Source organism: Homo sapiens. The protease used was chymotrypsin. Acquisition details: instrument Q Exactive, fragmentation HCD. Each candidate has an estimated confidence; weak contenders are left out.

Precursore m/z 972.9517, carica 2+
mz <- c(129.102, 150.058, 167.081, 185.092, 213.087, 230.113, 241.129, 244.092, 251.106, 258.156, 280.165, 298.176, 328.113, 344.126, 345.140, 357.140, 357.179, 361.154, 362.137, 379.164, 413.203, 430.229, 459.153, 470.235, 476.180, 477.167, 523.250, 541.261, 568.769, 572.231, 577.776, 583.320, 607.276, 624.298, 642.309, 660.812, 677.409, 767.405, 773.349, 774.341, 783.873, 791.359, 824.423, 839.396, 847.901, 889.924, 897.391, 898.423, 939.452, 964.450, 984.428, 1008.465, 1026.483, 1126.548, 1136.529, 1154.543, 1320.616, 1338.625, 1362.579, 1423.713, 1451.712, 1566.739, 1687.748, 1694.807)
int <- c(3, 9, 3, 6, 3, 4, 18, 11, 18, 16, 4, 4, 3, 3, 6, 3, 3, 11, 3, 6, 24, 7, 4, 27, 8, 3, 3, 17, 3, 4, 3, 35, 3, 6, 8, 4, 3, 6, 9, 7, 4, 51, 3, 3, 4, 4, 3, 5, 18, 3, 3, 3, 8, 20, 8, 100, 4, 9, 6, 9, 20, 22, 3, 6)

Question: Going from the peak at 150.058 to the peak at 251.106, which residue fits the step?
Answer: The step is 101.048; threonine (T) has residue mass 101.048 and matches it.

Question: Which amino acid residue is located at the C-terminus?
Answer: Methionine, i.e. M.

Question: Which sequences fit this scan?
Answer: TRPDLPSGDSQPSLDQTM
Est. probability: 99%

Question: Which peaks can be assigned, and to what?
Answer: 150.058 y1 +M, 251.106 y2 +T, 379.164 y3 +Q, 607.276 y5 +LD, 791.359 y7 +PS, 1362.579 y13, 1687.748 y16 +PDL, 258.156 b2 +TR, 470.235 b4 +PD, 583.320 b5 +L, 767.405 b7 +PS, 824.423 b8 +G, 939.452 b9 +D, 1026.483 b10 +S, 1154.543 b11 +Q, 577.776 b11++, 1338.625 b13 +PS, 1451.712 b14 +L, 1566.739 b15 +D, 783.873 b15++, 1694.807 b16 +Q, 847.901 b16++, 898.423 b17++ +T, 361.154 y3-H2O, 362.137 y3-NH3, 476.180 y4-H2O, 477.167 y4-NH3, 773.349 y7-H2O, 241.129 b2-NH3, 1008.465 b10-H2O, 1136.529 b11-H2O, 568.769 b11-H2O++, 1320.616 b13-H2O, 660.812 b13-H2O++, 839.396 b16-NH3++, 1126.548 a11, 1423.713 a14, 167.081 internal-PS-H2O, 185.092 internal-PS, 213.087 internal-PD, 230.113 internal-QT, 244.092 internal-DQ, 280.165 internal-LPS-H2O, 298.176 internal-LPS, 345.140 internal-DQT, 357.140 internal-PSGD, 357.179 internal-LDQ, 413.203 internal-DLPS, 541.261 internal-PSLDQ, 572.231 internal-PSGDSQ, 642.309 internal-PSLDQT

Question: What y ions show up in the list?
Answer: y1, y2, y3, y5, y7, y13 and y16.

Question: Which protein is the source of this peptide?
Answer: Polypyrimidine tract-binding protein 1 (PTBP1, P26599), residues 276 to 293.

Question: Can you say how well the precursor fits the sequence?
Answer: Expected m/z 972.9520; deviation -0.3 ppm.